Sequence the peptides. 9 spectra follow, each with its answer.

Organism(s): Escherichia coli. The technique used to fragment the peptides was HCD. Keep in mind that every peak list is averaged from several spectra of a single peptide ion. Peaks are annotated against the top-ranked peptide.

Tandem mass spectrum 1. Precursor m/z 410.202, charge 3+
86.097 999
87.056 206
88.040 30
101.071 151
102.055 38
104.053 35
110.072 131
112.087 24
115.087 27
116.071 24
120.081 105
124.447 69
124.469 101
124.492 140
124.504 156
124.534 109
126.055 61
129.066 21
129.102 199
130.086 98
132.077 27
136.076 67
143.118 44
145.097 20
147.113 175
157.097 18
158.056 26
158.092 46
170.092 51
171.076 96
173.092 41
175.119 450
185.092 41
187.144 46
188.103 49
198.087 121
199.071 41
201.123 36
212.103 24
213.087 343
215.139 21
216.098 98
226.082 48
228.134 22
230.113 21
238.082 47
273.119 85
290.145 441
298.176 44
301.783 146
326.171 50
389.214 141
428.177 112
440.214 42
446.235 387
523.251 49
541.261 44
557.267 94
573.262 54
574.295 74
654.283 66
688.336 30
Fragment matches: 175.12 [y1 +R]; 290.15 [y2 +D]; 389.21 [y3 +V]; 446.24 [y4 +G]; 574.30 [y5 +Q]; 688.34 [y6 +N]; 216.10 [b2 +QS]; 428.18 [b4 +PD]; 541.26 [b5 +I]; 158.09 [y1-NH3]; 273.12 [y2-NH3]; 557.27 [y5-NH3]; 198.09 [b2-H2O]; 199.07 [b2-NH3]; 523.25 [b5-H2O]; 101.07 [a1]; 188.10 [a2]; 129.10 [internal GV-CO]; 157.10 [internal GV]; 185.09 [internal SP]; 213.09 [internal PD]; 228.13 [internal IN]; 326.17 [internal PDI]; 440.21 [internal PDIN]; 86.10 [L/I immonium]; 87.06 [N immonium]; 88.04 [D immonium]; 112.09 [R-NH3 immonium]
Proposed peptide: QSPDINQGVDR (high, 99%)
Modifications: none
Chemical formula: C49H81N17O20
Theoretical neutral mass: 1227.5844 Da
Source protein: S-adenosylmethionine synthase (metK, P0A817)

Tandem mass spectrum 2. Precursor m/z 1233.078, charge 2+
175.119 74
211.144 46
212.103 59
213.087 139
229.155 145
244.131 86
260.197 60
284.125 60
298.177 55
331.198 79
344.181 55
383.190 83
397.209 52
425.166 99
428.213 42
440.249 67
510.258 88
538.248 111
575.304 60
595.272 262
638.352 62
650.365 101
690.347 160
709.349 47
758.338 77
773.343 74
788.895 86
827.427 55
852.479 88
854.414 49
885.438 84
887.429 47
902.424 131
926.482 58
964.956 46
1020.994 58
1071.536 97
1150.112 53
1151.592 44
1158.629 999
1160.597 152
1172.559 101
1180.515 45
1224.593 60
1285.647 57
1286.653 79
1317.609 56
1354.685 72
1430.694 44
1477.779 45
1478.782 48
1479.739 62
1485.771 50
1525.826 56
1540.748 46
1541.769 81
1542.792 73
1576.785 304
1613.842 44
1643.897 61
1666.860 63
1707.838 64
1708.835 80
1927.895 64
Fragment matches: 260.20 [y2 +LK]; 575.30 [y5 +GEE]; 885.44 [y7 +YF]; 1172.56 [y9 +TW]; 1285.65 [y10 +L]; 1479.74 [y12 +GH]; 1576.79 [y13 +P]; 788.90 [y13++]; 1707.84 [y14 +M]; 854.41 [y14++]; 1927.90 [y16 +GY]; 1020.99 [y17++ +I]; 213.09 [b2 +Q[-17.0265]T]; 425.17 [b4 +PD]; 538.25 [b5 +I]; 595.27 [b6 +G]; 758.34 [b7 +Y]; 1180.52 [b11]; 510.26 [a5]; 383.19 [internal PDIG]; 1286.65 [y10 13C]; 1708.84 [y14 13C]
Proposed peptide: Q[-17.0265]TPDIGYMPGHLTWYFGEELK (high, 99%)
Modifications: cyclisation to pyroglutamate on Q1
Chemical formula: C116H161N25O33S
Theoretical neutral mass: 2464.1409 Da

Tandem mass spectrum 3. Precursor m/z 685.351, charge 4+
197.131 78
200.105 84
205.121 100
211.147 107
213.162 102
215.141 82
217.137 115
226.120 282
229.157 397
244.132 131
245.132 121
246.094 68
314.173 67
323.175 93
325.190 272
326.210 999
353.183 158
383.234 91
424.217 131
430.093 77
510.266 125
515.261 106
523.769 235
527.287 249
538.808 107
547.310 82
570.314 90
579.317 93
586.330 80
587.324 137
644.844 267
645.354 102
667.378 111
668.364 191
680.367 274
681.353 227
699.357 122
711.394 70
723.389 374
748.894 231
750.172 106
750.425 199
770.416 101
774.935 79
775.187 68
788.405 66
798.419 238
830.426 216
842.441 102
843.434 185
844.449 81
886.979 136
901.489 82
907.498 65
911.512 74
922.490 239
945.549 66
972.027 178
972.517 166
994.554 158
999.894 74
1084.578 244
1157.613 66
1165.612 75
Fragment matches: 538.81 [y10++]; 644.84 [y12++ +PD]; 680.37 [y13++ +A]; 748.89 [y14++ +H]; 830.43 [y15++ +Y]; 886.98 [y16++ +I]; 922.49 [y17++ +A]; 972.03 [y18++ +V]; 1084.58 [y20++ +PQ]; 723.39 [y20+++]; 353.18 [b4]; 424.22 [b5 +A]; 587.32 [y11-H2O++]; 681.35 [b13-H2O++]; 325.19 [a4]; 645.35 [y12++ 13C]; 972.52 [y18++ 13C]
Proposed peptide: Q[-17.0265]AGIAM[+15.9949]PQVAIYHAPDINAFATGARR (fairly high, 90%)
Modifications: cyclisation to pyroglutamate on Q1 and oxidation on M6
Chemical formula: C121H188N36O35S
Theoretical neutral mass: 2737.3759 Da
Source protein: Protease HtpX (htpX, P23894)

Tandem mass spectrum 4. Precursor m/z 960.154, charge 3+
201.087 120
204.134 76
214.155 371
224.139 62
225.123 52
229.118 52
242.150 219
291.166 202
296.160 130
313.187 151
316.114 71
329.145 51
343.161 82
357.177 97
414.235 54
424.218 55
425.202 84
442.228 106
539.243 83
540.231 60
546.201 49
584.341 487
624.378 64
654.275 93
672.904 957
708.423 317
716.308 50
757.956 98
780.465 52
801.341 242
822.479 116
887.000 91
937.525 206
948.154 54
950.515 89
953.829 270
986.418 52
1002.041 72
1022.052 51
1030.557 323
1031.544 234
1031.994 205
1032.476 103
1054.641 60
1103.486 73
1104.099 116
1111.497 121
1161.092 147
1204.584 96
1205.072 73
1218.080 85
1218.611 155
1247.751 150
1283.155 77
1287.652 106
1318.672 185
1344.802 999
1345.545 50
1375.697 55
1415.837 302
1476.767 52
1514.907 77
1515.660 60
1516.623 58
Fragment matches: 204.13 [y2 +GK]; 291.17 [y3 +S]; 584.34 [y6 +PPV]; 780.47 [y8 +PV]; 1247.75 [y12]; 624.38 [y12++]; 1344.80 [y13 +P]; 672.90 [y13++]; 1415.84 [y14 +A]; 708.42 [y14++]; 1514.91 [y15 +V]; 757.96 [y15++]; 822.48 [y16++ +E]; 887.00 [y17++ +E]; 937.53 [y18++ +T]; 1002.04 [y19++ +E]; 1030.56 [y20++ +G]; 1104.10 [y21++ +F]; 1375.70 [y26++]; 242.15 [b2 +QL]; 313.19 [b3 +A]; 442.23 [b4 +E]; 224.14 [b2-H2O]; 225.12 [b2-NH3]; 296.16 [b3-NH3]; 424.22 [b4-H2O]; 425.20 [b4-NH3]; 539.24 [b5-H2O]; 540.23 [b5-NH3]; 654.28 [b6-H2O]; 801.34 [b7-H2O]; 214.16 [a2]; 414.24 [a4]; 201.09 [internal AE]; 229.12 [internal EV]; 316.11 [internal AED]
Proposed peptide: QLAEDN[+0.9840]FGETEEVAPPTLRPVPPVSGK (high, 99%)
Modifications: deamidation on N6
Chemical formula: C127H200N32O44
Theoretical neutral mass: 2877.4396 Da
Source protein: PEP-dependent dihydroxyacetone kinase, phosphoryl donor subunit DhaM (dhaM, P37349)

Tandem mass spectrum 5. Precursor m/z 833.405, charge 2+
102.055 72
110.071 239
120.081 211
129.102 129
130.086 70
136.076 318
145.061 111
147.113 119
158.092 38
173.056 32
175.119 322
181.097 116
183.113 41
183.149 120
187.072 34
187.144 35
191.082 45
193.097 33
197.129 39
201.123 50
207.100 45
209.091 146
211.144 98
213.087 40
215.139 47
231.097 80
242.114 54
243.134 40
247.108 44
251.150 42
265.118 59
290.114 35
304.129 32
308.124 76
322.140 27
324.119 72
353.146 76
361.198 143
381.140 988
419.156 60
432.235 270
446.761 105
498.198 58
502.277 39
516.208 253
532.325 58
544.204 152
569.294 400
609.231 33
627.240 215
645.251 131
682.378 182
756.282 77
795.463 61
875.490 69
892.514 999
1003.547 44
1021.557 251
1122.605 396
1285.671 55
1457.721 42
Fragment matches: 175.12 [y1 +R]; 361.20 [y2 +W]; 432.24 [y3 +A]; 569.29 [y4 +H]; 682.38 [y5 +L]; 795.46 [y6 +L]; 892.51 [y7 +P]; 446.76 [y7++]; 1021.56 [y8 +E]; 1122.61 [y9 +T]; 1285.67 [y10 +Y]; 1457.72 [y12 +N[+0.9840]G]; 209.09 [b2 +Q[-17.0265]P]; 324.12 [b3 +N[+0.9840]]; 381.14 [b4 +G]; 544.20 [b5 +Y]; 645.25 [b6 +T]; 158.09 [y1-NH3]; 875.49 [y7-NH3]; 1003.55 [y8-H2O]; 502.28 [y8-H2O++]; 191.08 [b2-H2O]; 627.24 [b6-H2O]; 756.28 [b7-H2O]; 181.10 [a2]; 353.15 [a4]; 516.21 [a5]; 145.06 [internal N[+0.9840]G-CO]; 173.06 [internal N[+0.9840]G]; 183.15 [internal PL-CO]; 211.14 [internal PL]; 213.09 [internal PN[+0.9840]]; 231.10 [internal TE]; 247.11 [internal YT-H2O]; 251.15 [internal LH]; 265.12 [internal YT]; 304.13 [internal GYT-H2O]; 322.14 [internal GYT]; 532.33 [internal PLLHA]; 102.06 [E immonium]; 110.07 [H immonium]; 136.08 [Y immonium]
Proposed peptide: Q[-17.0265]PN[+0.9840]GYTEPLLHAWR (high, 99%)
Modifications: cyclisation to pyroglutamate on Q1 and deamidation on N3
Chemical formula: C77H108N20O22
Theoretical neutral mass: 1664.7947 Da
Source protein: Malate synthase G (glcB, P37330)

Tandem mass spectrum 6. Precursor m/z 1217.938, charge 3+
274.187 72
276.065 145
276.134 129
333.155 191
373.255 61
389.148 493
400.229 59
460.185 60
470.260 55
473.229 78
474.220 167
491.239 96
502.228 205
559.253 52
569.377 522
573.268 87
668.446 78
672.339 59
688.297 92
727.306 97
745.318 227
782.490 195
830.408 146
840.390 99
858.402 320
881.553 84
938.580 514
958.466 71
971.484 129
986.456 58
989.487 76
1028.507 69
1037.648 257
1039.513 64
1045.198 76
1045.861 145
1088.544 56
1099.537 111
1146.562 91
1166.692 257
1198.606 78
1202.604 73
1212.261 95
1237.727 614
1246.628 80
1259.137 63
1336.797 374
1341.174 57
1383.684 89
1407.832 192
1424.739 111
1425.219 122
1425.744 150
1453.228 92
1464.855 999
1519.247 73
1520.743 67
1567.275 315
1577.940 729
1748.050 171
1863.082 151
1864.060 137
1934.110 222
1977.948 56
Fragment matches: 400.23 [y3 +PQR]; 1246.63 [y12]; 1383.68 [y13 +H]; 1520.74 [y14 +H]; 1977.95 [y19]; 989.49 [y19++]; 1088.54 [y21++ +VV]; 1202.60 [y23++ +LD]; 1259.14 [y24++ +L]; 1424.74 [y27++ +PAY]; 1453.23 [y28++ +G]; 1567.28 [y30++ +PM]; 276.13 [b2 +QF]; 333.16 [b3 +G]; 1212.26 [parent-NH3+++]; 1425.22 [y27++ 13C]; 1425.74 [y27++ 13C2]
Proposed peptide: QFGWPMGPAYLLDVVGIDTAHHAQAVMAAGFPQR (fairly high, 85%); or none of these (very low, 15%)
Modifications: none
Chemical formula: C167H247N45O44S2
Theoretical neutral mass: 3650.7915 Da
Source protein: Fatty acid oxidation complex subunit alpha (fadB, P21177)

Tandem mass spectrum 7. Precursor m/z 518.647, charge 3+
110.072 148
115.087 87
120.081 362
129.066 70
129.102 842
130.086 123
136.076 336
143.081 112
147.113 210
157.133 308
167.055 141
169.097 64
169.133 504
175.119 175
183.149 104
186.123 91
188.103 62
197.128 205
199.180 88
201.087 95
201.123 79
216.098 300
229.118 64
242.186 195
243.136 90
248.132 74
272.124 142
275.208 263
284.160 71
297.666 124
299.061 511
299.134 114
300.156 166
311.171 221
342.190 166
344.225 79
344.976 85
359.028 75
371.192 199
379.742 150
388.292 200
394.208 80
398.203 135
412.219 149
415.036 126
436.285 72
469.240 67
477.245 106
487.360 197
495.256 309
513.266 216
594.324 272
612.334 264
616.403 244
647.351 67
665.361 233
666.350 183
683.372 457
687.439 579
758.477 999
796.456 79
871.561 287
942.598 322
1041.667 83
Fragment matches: 147.11 [y1 +K]; 275.21 [y2 +K]; 388.29 [y3 +L]; 487.36 [y4 +V]; 616.40 [y5 +E]; 687.44 [y6 +A]; 344.23 [y6++]; 758.48 [y7 +A]; 379.74 [y7++]; 871.56 [y8 +I]; 436.29 [y8++]; 942.60 [y9 +A]; 1041.67 [y10 +V]; 197.13 [b2 +PV]; 311.17 [b3 +N]; 412.22 [b4 +T]; 513.27 [b5 +T]; 612.33 [b6 +V]; 683.37 [b7 +A]; 796.46 [b8 +I]; 129.10 [y1-H2O]; 130.09 [y1-NH3]; 394.21 [b4-H2O]; 495.26 [b5-H2O]; 594.32 [b6-H2O]; 665.36 [b7-H2O]; 666.35 [b7-NH3]; 169.13 [a2]; 115.09 [internal AA-CO]; 143.08 [internal AA]; 188.10 [internal NT-CO]; 201.09 [internal AE]; 201.12 [internal TV]; 216.10 [internal NT]; 229.12 [internal EV]; 242.19 [internal LK]; 272.12 [internal AAE]; 300.16 [internal AEV]; 371.19 [internal AAEV]
Proposed peptide: PVNTTVAIAAEVLKK (high, 99%)
Modifications: none
Chemical formula: C70H124N18O21
Theoretical neutral mass: 1552.9188 Da
Source protein: Malate dehydrogenase (mdh, P61889)

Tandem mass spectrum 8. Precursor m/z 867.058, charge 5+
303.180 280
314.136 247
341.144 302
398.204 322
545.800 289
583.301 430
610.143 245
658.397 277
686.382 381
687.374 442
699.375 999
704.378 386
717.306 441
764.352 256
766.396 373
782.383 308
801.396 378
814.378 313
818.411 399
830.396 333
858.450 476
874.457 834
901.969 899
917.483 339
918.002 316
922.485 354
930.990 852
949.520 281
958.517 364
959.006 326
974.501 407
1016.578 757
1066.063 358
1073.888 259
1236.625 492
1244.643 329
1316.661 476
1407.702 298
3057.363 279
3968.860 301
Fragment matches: 303.18 [y2 +QR]; 699.38 [y6]; 949.52 [y8 +HL]; 1244.64 [y11 +GHT]; 1407.70 [y12 +Y]; 917.48 [y16++]; 974.50 [y17++ +N]; 658.40 [b5]; 545.80 [b9++]; 704.38 [b12++ +LFG]; 874.46 [b15++ +PEN]; 583.30 [b15+++]; 930.99 [b16++ +L]; 922.49 [b16-NH3++]; 341.14 [internal PEN]
Proposed peptide: QRLFLTHGHLFGPENLPALNQNDVLVYGHTHLPVAEQR (fairly high, 90%)
Modifications: none
Chemical formula: C196H300N58O54
Theoretical neutral mass: 4330.2512 Da
Source protein: Phosphodiesterase YfcE (yfcE, P67095)

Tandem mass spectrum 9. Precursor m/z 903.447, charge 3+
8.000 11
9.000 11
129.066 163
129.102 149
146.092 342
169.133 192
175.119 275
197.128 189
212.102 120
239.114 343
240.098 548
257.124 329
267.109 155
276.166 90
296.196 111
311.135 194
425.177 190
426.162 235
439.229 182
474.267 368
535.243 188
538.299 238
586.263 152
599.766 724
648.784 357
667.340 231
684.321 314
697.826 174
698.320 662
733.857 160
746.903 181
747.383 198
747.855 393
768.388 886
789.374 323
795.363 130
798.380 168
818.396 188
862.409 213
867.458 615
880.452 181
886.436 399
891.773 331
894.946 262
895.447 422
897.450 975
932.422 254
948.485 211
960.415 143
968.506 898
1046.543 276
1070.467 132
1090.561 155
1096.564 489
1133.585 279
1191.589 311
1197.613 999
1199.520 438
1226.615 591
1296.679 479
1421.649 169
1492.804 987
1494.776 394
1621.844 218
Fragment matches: 175.12 [y1 +R]; 276.17 [y2 +T]; 439.23 [y3 +Y]; 538.30 [y4 +V]; 667.34 [y5 +E]; 768.39 [y6 +T]; 867.46 [y7 +V]; 968.51 [y8 +T]; 1096.56 [y9 +Q]; 1197.61 [y10 +T]; 1296.68 [y11 +V]; 1492.80 [y13 +PV]; 746.90 [y13++]; 1621.84 [y14 +E]; 948.49 [y16++ +HH]; 1046.54 [y18++ +PV]; 1133.59 [y20++ +SS]; 1226.62 [y22++ +AD]; 257.12 [b2 +QQ]; 239.11 [b2-H2O]; 240.10 [b2-NH3]; 311.14 [b3-NH3]; 425.18 [b4-H2O]; 426.16 [b4-NH3]; 795.36 [b8-H2O]; 932.42 [b9-H2O]; 1070.47 [b10-NH3]; 535.24 [b10-H2O++]; 599.77 [b11-H2O++]; 648.78 [b12-NH3++]; 697.83 [b13-H2O++]; 698.32 [b13-NH3++]; 747.86 [b14-NH3++]; 798.38 [b15-NH3++]; 862.41 [b16-NH3++]; 897.45 [parent-H2O+++]; 169.13 [internal PV-CO]; 197.13 [internal PV]; 267.11 [internal HE]; 296.20 [internal PVV]
Proposed peptide: QQADSSPVHHEPVVTQTVTEVYTR (high, 99%)
Modifications: none
Chemical formula: C116H182N34O41
Theoretical neutral mass: 2707.3202 Da